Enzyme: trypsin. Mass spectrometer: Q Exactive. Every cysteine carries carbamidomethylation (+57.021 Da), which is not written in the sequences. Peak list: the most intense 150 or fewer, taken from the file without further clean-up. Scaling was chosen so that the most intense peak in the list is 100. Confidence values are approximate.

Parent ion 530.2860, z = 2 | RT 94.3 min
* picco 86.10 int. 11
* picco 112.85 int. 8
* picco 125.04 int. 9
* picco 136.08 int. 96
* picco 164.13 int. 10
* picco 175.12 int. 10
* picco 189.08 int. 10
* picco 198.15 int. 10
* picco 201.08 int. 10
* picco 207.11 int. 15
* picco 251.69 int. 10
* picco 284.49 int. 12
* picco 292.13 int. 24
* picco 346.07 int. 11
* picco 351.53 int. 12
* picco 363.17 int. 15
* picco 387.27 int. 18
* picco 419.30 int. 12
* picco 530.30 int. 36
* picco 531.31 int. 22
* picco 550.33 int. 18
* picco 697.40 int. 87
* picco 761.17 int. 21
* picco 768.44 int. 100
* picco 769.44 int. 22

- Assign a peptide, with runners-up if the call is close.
  GAYAFYIVR
Confidence: 0.99

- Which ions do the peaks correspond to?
  175.12 y1 | 387.27 y3 | 550.33 y4 | 697.40 y5 | 768.44 y6 | 292.13 b3 | 363.17 b4 | 86.10 Imm-L/I | 136.08 Imm-Y | 769.44 y6 isotope